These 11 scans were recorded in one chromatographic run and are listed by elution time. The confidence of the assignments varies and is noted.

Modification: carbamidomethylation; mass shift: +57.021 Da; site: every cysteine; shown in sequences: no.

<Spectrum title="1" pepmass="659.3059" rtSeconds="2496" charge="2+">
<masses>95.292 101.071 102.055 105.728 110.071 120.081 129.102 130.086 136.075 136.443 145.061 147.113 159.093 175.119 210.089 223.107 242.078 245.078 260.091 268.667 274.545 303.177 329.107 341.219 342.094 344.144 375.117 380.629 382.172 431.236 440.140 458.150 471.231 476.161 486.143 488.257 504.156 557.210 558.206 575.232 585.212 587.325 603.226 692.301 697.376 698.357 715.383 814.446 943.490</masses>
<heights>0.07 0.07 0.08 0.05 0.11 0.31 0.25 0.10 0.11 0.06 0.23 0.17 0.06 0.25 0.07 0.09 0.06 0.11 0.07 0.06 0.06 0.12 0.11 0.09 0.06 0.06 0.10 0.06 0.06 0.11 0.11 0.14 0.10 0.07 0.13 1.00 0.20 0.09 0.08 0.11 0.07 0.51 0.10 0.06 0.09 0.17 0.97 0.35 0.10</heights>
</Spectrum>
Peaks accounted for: y1 +R = 175.12; y2 +Q = 303.18; y3 +Q = 431.24; y4 +G = 488.26; y5 +V = 587.33; y6 +Q = 715.38; y7 +V = 814.45; y8 +E = 943.49; b2 +SG = 145.06; b3 +S[+27.9949] = 260.09; b4 +D = 375.12; b5 +E = 504.16; b6 +V = 603.23; y4-NH3 = 471.23; y6-NH3 = 698.36; b3-H2O = 242.08; b5-H2O = 486.14; b6-H2O = 585.21; a5 = 476.16; a6 = 575.23; int DE = 245.08; int DEV = 344.14; immonium Q = 101.07; immonium E = 102.06
Proposed peptide: SGS[+27.9949]DEVQVGQQR - 0.75; or [+27.9949]-SGSDEVQVGQQR - 0.10
The doubt is over which residue is modified.

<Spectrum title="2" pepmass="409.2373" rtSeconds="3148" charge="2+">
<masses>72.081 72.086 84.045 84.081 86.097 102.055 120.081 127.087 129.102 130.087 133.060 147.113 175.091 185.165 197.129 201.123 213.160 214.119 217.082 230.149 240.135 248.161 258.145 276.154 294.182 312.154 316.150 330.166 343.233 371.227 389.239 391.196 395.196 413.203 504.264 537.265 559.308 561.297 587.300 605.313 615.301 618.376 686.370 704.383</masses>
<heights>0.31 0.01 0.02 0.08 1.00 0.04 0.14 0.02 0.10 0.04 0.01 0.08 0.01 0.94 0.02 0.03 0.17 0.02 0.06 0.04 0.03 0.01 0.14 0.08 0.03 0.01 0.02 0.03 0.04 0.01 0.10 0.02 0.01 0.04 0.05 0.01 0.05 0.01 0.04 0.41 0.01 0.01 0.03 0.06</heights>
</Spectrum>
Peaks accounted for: y1 +K = 147.11; y2 +T[+27.9949] = 276.15; y3 +L = 389.24; y4 +D = 504.26; y5 +T = 605.31; y6 +V = 704.38; b2 +LV = 213.16; y1-H2O = 129.10; y1-NH3 = 130.09; y2-H2O = 258.15; y3-H2O = 371.23; y5-H2O = 587.30; y6-H2O = 686.37; a2 = 185.17; int VT = 201.12; int TD = 217.08; int TDL-H2O = 312.15; int VTD = 316.15; int TDL = 330.17; immonium V = 72.08; immonium K-NH3 = 84.08; immonium L/I = 86.10
Proposed peptide: LVTDLT[+27.9949]K - 0.90

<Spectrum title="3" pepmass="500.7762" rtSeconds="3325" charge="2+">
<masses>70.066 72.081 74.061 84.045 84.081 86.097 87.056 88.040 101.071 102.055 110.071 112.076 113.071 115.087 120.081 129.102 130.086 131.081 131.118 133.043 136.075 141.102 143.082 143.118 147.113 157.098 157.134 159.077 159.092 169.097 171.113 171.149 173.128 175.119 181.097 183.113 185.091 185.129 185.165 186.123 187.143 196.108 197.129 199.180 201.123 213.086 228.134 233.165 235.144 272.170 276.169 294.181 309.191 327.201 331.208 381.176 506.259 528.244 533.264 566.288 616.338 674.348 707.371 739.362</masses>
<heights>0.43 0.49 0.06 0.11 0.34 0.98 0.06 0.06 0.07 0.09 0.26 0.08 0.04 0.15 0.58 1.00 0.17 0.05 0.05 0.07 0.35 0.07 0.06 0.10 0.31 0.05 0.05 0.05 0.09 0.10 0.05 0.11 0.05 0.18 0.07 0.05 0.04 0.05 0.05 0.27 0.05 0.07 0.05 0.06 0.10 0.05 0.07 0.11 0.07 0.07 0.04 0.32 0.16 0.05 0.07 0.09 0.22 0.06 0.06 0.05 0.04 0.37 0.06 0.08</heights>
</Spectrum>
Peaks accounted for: y1 +K = 147.11; y2 +F = 294.18; y4 +PD = 506.26; y6 +PA = 674.35; b2 +IG = 171.11; b3 +K[+27.9949] = 327.20; b7 = 707.37; y1-H2O = 129.10; y1-NH3 = 130.09; y2-H2O = 276.17; b3-H2O = 309.19; a2 = 143.12; int PAPD = 381.18; int PAPDF = 528.24; immonium P = 70.07; immonium K-NH3 = 84.08; immonium L/I = 86.10; immonium D = 88.04; immonium F = 120.08
Proposed peptide: IGK[+27.9949]PAPDFK - 0.80; or [+27.9949]-IGKPAPDFK - 0.10
The doubt is over which residue is modified.

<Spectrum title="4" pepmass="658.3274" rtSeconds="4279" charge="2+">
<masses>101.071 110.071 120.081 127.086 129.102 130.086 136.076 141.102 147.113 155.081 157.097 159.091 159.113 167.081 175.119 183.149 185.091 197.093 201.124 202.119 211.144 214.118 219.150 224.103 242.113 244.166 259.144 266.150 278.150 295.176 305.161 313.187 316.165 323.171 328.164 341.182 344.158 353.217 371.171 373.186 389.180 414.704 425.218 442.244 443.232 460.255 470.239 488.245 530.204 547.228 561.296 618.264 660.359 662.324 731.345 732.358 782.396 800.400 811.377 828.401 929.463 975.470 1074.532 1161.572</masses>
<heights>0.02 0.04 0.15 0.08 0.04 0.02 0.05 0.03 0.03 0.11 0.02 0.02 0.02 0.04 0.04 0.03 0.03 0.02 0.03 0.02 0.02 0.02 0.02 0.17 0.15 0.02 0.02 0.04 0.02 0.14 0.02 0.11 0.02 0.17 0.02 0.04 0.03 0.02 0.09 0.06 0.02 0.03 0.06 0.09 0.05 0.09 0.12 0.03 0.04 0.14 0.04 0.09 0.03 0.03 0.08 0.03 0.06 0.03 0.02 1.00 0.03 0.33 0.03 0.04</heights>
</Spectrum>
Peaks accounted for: y1 +R = 175.12; y4 +PCS[+27.9949] = 547.23; y5 +A = 618.26; y6 +L = 731.35; y7 +P = 828.40; y7++ = 414.70; y8 +F = 975.47; y9 +V = 1074.53; y10 +S = 1161.57; b2 +GP = 155.08; b3 +S = 242.11; b4 +V = 341.18; b5 +F = 488.25; y4-NH3 = 530.20; y7-NH3 = 811.38; b3-H2O = 224.10; b4-H2O = 323.17; b5-H2O = 470.24; a2 = 127.09; a3 = 214.12; a4 = 313.19; a5 = 460.26; int PS-CO = 157.10; int PS-H2O = 167.08; int PL-CO = 183.15; int PS = 185.09; int PL = 211.14; immonium F = 120.08
Proposed peptide: GPSVFPLAPCS[+27.9949]R - 0.90

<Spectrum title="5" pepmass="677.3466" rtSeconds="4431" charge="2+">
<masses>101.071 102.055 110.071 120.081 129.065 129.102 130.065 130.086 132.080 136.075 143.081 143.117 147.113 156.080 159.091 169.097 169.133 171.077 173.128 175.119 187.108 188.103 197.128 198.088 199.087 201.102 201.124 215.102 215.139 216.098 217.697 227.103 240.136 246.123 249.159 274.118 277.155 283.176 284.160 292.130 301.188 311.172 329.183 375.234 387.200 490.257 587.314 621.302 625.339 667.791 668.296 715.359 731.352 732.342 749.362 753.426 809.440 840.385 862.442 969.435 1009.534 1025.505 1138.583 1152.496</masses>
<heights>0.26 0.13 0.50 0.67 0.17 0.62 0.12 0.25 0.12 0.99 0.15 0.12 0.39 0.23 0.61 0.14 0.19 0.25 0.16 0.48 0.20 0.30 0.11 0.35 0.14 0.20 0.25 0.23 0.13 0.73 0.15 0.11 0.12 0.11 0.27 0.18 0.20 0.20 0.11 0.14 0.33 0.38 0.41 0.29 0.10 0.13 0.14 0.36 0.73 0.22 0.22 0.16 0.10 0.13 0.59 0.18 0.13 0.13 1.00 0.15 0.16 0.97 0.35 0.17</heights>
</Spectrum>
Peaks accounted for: y1 +R = 175.12; y3 +SL = 375.23; y4 +S[+27.9949] = 490.26; y5 +M = 621.30; y6 +Q = 749.36; y7 +L = 862.44; y8 +Y = 1025.51; y9 +L = 1138.58; b2 +NT = 216.10; b3 +L = 329.18; y6-H2O = 731.35; y6-NH3 = 732.34; b2-H2O = 198.09; b3-H2O = 311.17; b5-H2O = 587.31; a2 = 188.10; a3 = 301.19; int SL-CO = 173.13; int TL-H2O = 197.13; int SL = 201.12; int TL = 215.14; int LY-CO = 249.16; int LY = 277.16; immonium Q = 101.07; immonium Y = 136.08
Proposed peptide: NTLYLQMS[+27.9949]SLR - 0.80; or NTLYLQMSS[+27.9949]LR - 0.10
The doubt is over which residue is modified.

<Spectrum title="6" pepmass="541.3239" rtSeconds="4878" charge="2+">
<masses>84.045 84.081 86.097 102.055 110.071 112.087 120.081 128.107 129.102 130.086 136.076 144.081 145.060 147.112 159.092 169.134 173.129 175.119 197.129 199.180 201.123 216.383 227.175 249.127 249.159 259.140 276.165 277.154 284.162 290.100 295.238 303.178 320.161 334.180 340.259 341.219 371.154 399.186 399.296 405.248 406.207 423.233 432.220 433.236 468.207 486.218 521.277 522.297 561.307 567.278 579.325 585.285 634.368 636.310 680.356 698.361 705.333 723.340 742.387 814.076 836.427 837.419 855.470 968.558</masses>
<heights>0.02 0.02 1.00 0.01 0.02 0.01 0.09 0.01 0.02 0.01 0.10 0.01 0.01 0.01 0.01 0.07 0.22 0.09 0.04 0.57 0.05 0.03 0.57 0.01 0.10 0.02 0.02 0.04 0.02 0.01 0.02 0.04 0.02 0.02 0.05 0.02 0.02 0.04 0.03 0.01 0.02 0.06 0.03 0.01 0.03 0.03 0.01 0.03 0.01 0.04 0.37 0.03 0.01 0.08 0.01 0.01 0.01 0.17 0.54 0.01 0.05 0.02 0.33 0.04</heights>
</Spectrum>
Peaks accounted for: y1 +R = 175.12; y4 +KFD[+14.0157] = 579.33; y5 +Y = 742.39; y6 +L = 855.47; y7 +I = 968.56; b2 +LI = 227.18; b3 +L = 340.26; a2 = 199.18; int LY-CO = 249.16; int LY = 277.15; int LYK = 405.25; immonium K-NH3 = 84.08; immonium L/I = 86.10; immonium R-NH3 = 112.09; immonium F = 120.08; immonium Y = 136.08
Proposed peptide: LILYKFD[+14.0157]R - 0.60; or LILYK[+14.0157]FDR - 0.25
The doubt is over which residue is modified.

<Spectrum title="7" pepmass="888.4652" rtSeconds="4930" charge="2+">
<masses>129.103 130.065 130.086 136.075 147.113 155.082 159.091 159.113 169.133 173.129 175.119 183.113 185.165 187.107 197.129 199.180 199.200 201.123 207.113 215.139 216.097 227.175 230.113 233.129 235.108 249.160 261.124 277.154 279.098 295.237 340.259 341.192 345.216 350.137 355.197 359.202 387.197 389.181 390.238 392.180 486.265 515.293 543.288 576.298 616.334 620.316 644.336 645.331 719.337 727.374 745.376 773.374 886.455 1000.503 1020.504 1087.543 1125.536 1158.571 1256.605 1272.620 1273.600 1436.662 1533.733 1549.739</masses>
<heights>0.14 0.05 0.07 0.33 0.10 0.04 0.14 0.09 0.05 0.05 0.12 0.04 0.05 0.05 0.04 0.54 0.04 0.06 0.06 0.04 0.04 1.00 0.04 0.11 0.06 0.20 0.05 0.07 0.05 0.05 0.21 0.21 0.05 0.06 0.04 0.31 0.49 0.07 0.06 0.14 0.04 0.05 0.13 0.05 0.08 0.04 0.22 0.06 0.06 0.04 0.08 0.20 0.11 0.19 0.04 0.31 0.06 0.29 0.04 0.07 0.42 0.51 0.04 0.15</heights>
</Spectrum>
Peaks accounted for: y1 +R = 175.12; y3 +PS[+27.9949] = 387.20; y4 +V = 486.27; y5 +G = 543.29; y6 +T = 644.34; y7 +E = 773.37; y8 +L = 886.46; y9 +N = 1000.50; y10 +S = 1087.54; y11 +A = 1158.57; y12 +D = 1273.60; y13 +Y = 1436.66; y14 +I = 1549.74; b2 +LL = 227.18; b3 +I = 340.26; a2 = 199.18; int VP-CO = 169.13; int VP = 197.13; int IY-CO = 249.16; int IY = 277.15; int YD = 279.10; int YDA = 350.14; int TGVP = 355.20; int LIY = 390.24; int IYD = 392.18; immonium Y = 136.08
Proposed peptide: LLIYDASNLETGVPS[+27.9949]R - 0.85

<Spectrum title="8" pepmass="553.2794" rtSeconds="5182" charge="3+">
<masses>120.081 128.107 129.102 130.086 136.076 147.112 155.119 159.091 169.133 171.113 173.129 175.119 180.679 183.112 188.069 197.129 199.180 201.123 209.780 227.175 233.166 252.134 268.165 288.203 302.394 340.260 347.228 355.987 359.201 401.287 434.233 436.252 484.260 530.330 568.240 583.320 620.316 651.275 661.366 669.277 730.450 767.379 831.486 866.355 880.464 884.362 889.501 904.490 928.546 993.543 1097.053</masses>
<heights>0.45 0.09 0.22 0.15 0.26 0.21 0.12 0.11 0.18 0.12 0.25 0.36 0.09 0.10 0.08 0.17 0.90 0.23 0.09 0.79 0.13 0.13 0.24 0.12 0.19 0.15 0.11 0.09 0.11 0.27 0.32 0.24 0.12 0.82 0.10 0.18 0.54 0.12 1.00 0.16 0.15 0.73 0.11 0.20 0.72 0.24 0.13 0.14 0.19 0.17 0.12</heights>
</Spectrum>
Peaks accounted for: y1 +R = 175.12; y2 +L = 288.20; y3 +I = 401.29; y4 +E = 530.33; y5 +M = 661.37; b5 = 568.24; b6 +T = 669.28; b8 +TN = 884.36; b6-H2O = 651.28; b8-H2O = 866.36
Proposed peptide: DS[+27.9949]HSLTTNIMEILR - 0.40; or DSHS[+27.9949]LTTNIMEILR - 0.40; or [+27.9949]-DSHSLTTNIMEILR - 0.05
The doubt is over which residue is modified.

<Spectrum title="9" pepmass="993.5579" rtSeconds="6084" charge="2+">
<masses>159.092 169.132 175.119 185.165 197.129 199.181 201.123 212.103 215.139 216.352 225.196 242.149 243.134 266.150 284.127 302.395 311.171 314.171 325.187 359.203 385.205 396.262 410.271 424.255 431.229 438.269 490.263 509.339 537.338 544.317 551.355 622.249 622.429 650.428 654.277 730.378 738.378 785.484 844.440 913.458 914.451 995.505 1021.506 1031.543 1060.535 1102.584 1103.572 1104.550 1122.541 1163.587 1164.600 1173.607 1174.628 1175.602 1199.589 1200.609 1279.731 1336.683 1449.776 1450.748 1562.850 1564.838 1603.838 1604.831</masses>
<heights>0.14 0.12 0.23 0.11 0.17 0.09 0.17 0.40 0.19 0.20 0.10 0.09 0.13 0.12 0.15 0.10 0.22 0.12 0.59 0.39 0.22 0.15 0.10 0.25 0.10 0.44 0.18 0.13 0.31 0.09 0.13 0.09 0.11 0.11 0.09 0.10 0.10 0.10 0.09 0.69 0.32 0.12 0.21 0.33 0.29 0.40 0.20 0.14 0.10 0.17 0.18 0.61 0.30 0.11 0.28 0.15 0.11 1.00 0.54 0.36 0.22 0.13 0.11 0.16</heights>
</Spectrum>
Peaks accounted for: -
Proposed peptide: none found

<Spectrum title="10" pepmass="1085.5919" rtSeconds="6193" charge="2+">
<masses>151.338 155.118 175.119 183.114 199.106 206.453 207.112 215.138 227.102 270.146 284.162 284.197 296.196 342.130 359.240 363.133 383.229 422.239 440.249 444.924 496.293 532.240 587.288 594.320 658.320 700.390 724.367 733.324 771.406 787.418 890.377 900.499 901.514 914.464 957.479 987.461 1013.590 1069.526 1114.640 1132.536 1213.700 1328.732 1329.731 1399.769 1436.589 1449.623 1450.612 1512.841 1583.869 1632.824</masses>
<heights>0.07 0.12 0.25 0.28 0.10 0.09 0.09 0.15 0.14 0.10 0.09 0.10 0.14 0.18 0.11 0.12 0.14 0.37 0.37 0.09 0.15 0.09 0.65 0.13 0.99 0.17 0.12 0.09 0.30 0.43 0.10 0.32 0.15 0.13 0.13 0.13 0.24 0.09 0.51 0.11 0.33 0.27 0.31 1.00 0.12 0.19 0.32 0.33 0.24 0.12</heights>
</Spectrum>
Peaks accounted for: y1 +R = 175.12; y3 +AL = 359.24; y4 +H = 496.29; y6 +GF = 700.39; y7 +S = 787.42; y8 +L = 900.50; y9 +L = 1013.59; y10 +T = 1114.64; y11 +V = 1213.70; y12 +D = 1328.73; y13 +A = 1399.77; y14 +I = 1512.84; y15 +A = 1583.87; b2 +[+26.0157]-VG = 183.11; b3 +L = 296.20; b4 +S = 383.23; b5 +G = 440.25; b6 +M[+15.9949] = 587.29; b7 +A = 658.32; b8 +I = 771.41; b10 +AD = 957.48; b5-H2O = 422.24; b7-CH4SO = 594.32; a2 = 155.12; int TL = 215.14; int SGM[+15.9949]A = 363.13; y12 13C = 1329.73
Proposed peptide: [+26.0157]-VGLSGM[+15.9949]AIADVTLLSGFHALR - 0.90

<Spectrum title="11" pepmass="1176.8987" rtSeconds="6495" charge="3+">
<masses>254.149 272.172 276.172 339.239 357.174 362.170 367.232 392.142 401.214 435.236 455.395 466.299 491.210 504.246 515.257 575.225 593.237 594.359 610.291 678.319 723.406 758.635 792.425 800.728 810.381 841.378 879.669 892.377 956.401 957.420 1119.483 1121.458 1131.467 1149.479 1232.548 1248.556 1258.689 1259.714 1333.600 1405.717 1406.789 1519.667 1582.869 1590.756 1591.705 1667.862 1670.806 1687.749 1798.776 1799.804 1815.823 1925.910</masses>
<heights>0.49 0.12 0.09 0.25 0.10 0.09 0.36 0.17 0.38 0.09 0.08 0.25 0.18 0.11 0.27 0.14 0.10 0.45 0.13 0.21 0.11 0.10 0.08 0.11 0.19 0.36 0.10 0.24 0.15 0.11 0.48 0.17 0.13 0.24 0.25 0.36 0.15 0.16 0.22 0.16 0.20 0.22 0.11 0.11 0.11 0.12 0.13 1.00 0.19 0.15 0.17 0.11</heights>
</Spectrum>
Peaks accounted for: y3 +PER = 401.21; y4 +N = 515.26; y5 +Y = 678.32; y6 +Y = 841.38; y7 +D = 956.40; y8 +Y = 1119.48; y9 +L = 1232.55; y10 +T = 1333.60; y12 +S[+27.9949]A = 1519.67; y14 +PA = 1687.75; y15 +Q = 1815.82; b5 = 593.24; b8 +EAV = 892.38; b10 +QE = 1149.48; b11 +V = 1248.56; y15-NH3 = 1798.78; b5-H2O = 575.23; b10-H2O = 1131.47; int PVG = 254.15; int VQE = 357.17; int PVGL = 367.23; int PVGLV = 466.30; int PVGLVQ = 594.36
Proposed peptide: ECVGFEAVQEVPVGLVQPAS[+27.9949]ATLYDYYNPER - 0.85

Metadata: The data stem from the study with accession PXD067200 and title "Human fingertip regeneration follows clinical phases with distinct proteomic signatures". Biological source: Homo sapiens. Sample conditions: material: wound fluid; clinical group: fingertip amputation wound; treatment: silicone finger cap. Cleaved with trypsin. MS instrument: Q Exactive HF.